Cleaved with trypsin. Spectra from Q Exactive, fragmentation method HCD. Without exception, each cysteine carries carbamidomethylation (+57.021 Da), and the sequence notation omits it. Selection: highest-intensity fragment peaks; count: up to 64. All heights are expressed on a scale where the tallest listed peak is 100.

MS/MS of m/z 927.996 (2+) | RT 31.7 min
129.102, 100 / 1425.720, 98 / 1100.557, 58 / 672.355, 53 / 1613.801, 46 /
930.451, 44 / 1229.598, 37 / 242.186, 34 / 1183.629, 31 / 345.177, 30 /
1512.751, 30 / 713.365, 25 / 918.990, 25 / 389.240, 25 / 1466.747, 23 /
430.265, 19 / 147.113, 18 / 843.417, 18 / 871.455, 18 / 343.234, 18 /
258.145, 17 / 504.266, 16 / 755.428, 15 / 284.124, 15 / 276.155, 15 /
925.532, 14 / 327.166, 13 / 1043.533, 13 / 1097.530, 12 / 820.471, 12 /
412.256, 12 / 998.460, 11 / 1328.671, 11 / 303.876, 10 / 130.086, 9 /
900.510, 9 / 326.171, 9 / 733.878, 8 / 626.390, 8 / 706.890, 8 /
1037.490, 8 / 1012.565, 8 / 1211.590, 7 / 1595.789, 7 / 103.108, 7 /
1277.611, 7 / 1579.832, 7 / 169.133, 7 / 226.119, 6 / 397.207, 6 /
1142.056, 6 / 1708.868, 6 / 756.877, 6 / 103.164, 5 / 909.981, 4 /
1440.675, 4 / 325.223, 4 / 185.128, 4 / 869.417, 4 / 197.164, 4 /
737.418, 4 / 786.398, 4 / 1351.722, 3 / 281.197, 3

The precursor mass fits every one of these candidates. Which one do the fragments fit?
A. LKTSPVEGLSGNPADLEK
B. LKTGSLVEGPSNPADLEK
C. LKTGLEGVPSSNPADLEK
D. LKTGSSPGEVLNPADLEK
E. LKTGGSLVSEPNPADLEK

A - LKTSPVEGLSGNPADLEK. b and y ions matched in the spectrum: 31 for A, 18 for B, 18 for C, 18 for D and 18 for E.

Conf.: 99%
Peak annotations: y(1)-H2O = 129.102; y(1)-NH3 = 130.086; y(1) = 147.113; b(2) = 242.186; y(2)-H2O = 258.145; y(2) = 276.155; int(PAD) = 284.124; b(3)-H2O = 325.223; int(PVE) = 326.171; b(3) = 343.234; y(3) = 389.240; int(PADL) = 397.207; b(4)-H2O = 412.256; b(4) = 430.265; y(4) = 504.266; b(6) = 626.390; y(6) = 672.355; y(14)++ = 713.365; b(15)++ = 733.878; b(7)-H2O = 737.418; b(7) = 755.428; y(15)++ = 756.877; y(7) = 786.398; y(8) = 843.417; y(17)++ = 871.455; p-H2O++ = 918.990; b(9) = 925.532; y(9) = 930.451; b(10) = 1012.565; y(10) = 1043.533; y(11) = 1100.557; b(12) = 1183.629; y(12)-H2O = 1211.590; y(12) = 1229.598; y(13) = 1328.671; b(14) = 1351.722; y(14) = 1425.720; b(15) = 1466.747; y(15) = 1512.751; b(16) = 1579.832; y(16)-H2O = 1595.789; y(16) = 1613.801; b(17) = 1708.868